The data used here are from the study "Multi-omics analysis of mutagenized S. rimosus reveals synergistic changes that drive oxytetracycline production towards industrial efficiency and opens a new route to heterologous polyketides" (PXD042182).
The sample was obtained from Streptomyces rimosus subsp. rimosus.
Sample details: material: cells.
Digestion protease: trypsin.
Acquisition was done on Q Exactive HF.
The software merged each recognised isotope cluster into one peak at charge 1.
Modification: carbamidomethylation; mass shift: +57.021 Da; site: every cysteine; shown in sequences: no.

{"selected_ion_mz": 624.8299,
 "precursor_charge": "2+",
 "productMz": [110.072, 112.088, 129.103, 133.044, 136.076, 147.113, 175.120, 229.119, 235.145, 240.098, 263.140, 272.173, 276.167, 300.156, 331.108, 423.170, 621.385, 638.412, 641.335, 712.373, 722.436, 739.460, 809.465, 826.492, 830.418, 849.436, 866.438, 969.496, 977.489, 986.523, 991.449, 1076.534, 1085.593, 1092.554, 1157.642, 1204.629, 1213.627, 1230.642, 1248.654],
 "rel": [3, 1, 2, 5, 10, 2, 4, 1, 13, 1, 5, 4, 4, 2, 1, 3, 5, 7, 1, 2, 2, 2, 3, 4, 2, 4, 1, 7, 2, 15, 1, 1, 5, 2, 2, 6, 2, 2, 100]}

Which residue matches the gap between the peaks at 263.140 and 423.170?
The residue matching the gap of 160.030 is cysteine (C) with carbamidomethylation, residue mass 160.031.

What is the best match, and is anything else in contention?
YVCSTPLRPR [very high]

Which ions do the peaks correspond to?
y1 = 175.120; y2 = 272.173; y5 = 638.412; y6 = 739.460; y7 = 826.492; y8 = 986.523; y9 = 1085.593; b2 = 263.140; b3 = 423.170; b8 = 977.489; y5-NH3 = 621.385; y6-NH3 = 722.436; y7-NH3 = 809.465; y8-NH3 = 969.496; a2 = 235.145; p = 1248.654; immonium R-NH3 = 112.088; immonium C(cam) = 133.044; immonium Y = 136.076

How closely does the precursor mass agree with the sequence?
By calculation the m/z is 624.8295, which means an error of +0.6 ppm.

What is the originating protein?
D-hydantoinase (SRIMR7_07385, A0ABY3Z0B3), residues 292 to 301.

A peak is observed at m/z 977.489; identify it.
At m/z 977.489 the ion is b8, which denotes the first 8 residues (YVCSTPLR), charge 1+.